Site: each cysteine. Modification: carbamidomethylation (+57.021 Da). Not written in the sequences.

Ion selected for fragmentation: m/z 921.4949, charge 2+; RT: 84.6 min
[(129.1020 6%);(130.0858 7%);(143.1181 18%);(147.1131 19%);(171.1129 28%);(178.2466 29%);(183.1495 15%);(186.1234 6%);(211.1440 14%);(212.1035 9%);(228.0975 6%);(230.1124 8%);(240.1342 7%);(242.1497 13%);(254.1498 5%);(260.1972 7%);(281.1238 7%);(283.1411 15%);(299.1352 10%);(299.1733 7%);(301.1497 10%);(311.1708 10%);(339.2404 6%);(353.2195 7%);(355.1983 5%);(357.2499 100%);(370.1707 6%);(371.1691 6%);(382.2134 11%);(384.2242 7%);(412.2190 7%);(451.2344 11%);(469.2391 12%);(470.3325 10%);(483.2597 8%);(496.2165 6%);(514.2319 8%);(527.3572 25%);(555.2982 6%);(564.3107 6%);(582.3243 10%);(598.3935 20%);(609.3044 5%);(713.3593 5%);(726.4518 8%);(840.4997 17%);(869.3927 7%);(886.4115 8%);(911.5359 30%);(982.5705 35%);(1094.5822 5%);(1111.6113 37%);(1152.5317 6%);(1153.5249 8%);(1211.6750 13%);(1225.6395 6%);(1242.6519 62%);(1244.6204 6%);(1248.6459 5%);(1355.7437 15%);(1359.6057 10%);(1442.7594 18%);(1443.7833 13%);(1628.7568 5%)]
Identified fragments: y1 +K = 147.1131, y2 +L = 260.1972, y3 +P = 357.2499, y4 +L = 470.3325, y5 +G = 527.3572, y6 +A = 598.3935, y7 +Q = 726.4518, y8 +N = 840.4997, y9 +A = 911.5359, y10 +A = 982.5705, y11 +E = 1111.6113, y12 +M = 1242.6519, y13 +I = 1355.7437, y14 +S = 1442.7594, b2 +VA = 171.1129, b3 +A = 242.1497, b4 +G = 299.1733, y1-H2O = 129.1020, y1-NH3 = 130.0858, y3-H2O = 339.2404, y11-NH3 = 1094.5822, b5-H2O = 382.2134, b6-H2O = 469.2391, b7-H2O = 582.3243, b8-H2O = 713.3593, a2 = 143.1181, int. LP-CO = 183.1495, int. LP = 211.1440, int. AGT-H2O = 212.1035, int. AGT = 230.1124, int. AAGT = 301.1497, int. NQAG = 371.1691
Possible peptides:
1) VAAGTSIMEAANQAGLPLK [0.99]
Mods: none
Calculated monoisotopic mass: 1840.9717 Da
Share of listed intensity explained: 69%
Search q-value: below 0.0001
Precursor neutral mass: 1840.975 Da
Residues the ladder does not order: V1-A2

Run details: The specimen is from Moorella thermoacetica ATCC 39073. Experimental condition: strain: ATCC 39073. Protease used: trypsin. Instrument: Orbitrap Fusion Lumos (fragmentation by HCD).